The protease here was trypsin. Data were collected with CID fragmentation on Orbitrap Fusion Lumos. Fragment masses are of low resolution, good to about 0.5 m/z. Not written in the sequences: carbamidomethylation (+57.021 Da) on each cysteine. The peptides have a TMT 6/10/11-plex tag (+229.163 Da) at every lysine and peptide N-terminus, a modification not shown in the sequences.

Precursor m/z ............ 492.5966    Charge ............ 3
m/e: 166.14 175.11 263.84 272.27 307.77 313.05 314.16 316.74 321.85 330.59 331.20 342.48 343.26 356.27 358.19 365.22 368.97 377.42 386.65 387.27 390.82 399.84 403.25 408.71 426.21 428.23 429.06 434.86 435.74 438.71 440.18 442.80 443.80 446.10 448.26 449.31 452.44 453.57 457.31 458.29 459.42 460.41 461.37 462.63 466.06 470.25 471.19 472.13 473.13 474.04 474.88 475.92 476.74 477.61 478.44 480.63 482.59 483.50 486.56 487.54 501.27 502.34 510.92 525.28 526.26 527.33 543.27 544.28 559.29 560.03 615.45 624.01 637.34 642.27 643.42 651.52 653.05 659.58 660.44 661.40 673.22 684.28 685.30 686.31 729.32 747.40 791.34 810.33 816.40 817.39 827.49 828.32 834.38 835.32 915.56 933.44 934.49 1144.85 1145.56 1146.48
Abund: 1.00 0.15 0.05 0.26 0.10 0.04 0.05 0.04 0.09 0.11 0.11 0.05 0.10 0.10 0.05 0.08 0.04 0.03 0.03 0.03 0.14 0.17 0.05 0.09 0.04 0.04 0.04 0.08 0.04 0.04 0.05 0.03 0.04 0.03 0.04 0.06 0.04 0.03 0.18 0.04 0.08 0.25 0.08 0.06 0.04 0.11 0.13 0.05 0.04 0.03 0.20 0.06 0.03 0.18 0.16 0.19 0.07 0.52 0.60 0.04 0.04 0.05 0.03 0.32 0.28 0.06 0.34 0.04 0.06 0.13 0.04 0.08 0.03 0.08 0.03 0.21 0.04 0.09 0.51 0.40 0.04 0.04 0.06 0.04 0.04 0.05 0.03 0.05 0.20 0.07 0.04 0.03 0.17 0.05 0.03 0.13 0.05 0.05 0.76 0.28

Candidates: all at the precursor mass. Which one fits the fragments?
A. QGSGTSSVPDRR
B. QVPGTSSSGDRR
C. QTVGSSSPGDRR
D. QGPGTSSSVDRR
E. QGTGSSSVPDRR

QGSGTSSVPDRR, listed as A.

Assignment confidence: very strong, 99%
Ions assigned:
y2^2	166.14
y1	175.11
y4^2	272.27
y2-17	314.16
y5^2	321.85
y2	331.20
y6-18^2	356.27
b1	358.19
a2	387.27
y7-18^2	399.84
y7^2 or b7-18^2	408.71
y3-18	428.23
y8^2	459.42
precursor-18^3	486.56
b3	502.34
y4-18	525.28
y4	543.27
y4 iso1	544.28
b4	559.29
y11^2	560.03
y5 or b5-18	642.27
b11^2	651.52
b5	660.44
b6	747.40
y7	816.40
b7	834.38
b7 iso1	835.32
b8	933.44
b8 iso1	934.49
b10	1145.56
b10 iso1	1146.48